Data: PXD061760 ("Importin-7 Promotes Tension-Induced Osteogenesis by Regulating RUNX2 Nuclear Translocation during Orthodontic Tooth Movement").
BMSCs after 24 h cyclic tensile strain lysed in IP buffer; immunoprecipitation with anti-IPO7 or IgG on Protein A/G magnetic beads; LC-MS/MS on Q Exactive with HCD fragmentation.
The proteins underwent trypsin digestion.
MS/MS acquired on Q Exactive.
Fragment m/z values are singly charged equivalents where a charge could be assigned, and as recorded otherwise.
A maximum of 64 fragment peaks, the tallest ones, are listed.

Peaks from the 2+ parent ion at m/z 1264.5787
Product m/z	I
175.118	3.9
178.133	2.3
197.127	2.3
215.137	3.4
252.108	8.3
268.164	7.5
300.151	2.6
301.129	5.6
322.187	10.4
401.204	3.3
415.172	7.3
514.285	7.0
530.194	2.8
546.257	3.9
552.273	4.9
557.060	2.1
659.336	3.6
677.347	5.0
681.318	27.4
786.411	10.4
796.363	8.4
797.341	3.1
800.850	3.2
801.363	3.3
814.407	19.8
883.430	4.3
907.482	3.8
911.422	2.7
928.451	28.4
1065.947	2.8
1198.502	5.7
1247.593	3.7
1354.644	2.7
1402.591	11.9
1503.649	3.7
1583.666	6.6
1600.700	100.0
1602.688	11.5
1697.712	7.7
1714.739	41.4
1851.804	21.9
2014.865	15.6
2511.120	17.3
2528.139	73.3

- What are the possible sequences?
  LTALDYHNPTGFNC[+57.0215]KDETEFR (confident, 99%)

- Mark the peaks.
  175.118 = y1 | 197.127 = b2-H2O | 215.137 = b2 | 252.108 = HN internal | 268.164 = b3-H2O | 301.129 = YH internal | 322.187 = y2 | 401.204 = TALD internal | 415.172 = YHN internal | 514.285 = b5 | 530.194 = DYHN internal | 552.273 = y4 | 659.336 = b6-H2O | 677.347 = b6 | 681.318 = y5 | 786.411 = a7 | 800.850 = y13++ | 814.407 = b7 | 911.422 = b8-NH3 | 928.451 = b8 | 1198.502 = y9 | 1402.591 = y11 | 1503.649 = y12 | 1583.666 = y13-NH3 | 1600.700 = y13 | 1697.712 = y14-NH3 | 1714.739 = y14 | 1851.804 = y15 | 2014.865 = y16 | 2528.139 = p

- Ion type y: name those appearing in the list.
  y1, y2, y4, y5, y9, y11, y12, y13, y14, y15 and y16.